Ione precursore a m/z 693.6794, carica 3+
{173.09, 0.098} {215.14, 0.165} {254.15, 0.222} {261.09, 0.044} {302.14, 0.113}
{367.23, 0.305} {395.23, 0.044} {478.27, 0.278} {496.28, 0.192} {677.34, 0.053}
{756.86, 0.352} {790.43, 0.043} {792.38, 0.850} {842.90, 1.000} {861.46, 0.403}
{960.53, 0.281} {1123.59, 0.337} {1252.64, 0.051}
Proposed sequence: [-17.0265]-QGIITAEMEYVAIRENMK [99%]
Molecular formula: C90H147N23O29S2
Calculated mass: 2078.0176 Da
Mass error: -0.6 ppm
Explained intensity: 100%
Bond coverage: 9 of 17
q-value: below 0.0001
Source protein: Phosphomethylpyrimidine synthase (thiC, Q88DA5)
Residues the ladder does not order: Q1-I4, E7-M8, R14-K18
Peaks accounted for: 173.09 (internal TA), 215.14 (internal IT), 254.15 (a_3), 261.09 (internal EM), 302.14 (internal TAE), 367.23 (a_4), 395.23 (b_4), 478.27 (b_5-H2O), 496.28 (b_5), 677.34 (y_5), 756.86 (y_12++), 790.43 (y_6), 792.38 (y_13++), 842.90 (y_14++), 861.46 (y_7), 960.53 (y_8), 1123.59 (y_9), 1252.64 (y_10)

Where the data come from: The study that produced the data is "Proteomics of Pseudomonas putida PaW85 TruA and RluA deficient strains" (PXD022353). Derived from Pseudomonas putida KT2440. Experimental condition: strain: PaW85 (KT2440 isogenic); material: whole cells; genotype: wild type; medium: M9 glucose + casamino acids; time: mid-log phase. Proteins were proteolysed with trypsin. Data were collected on LTQ Orbitrap XL.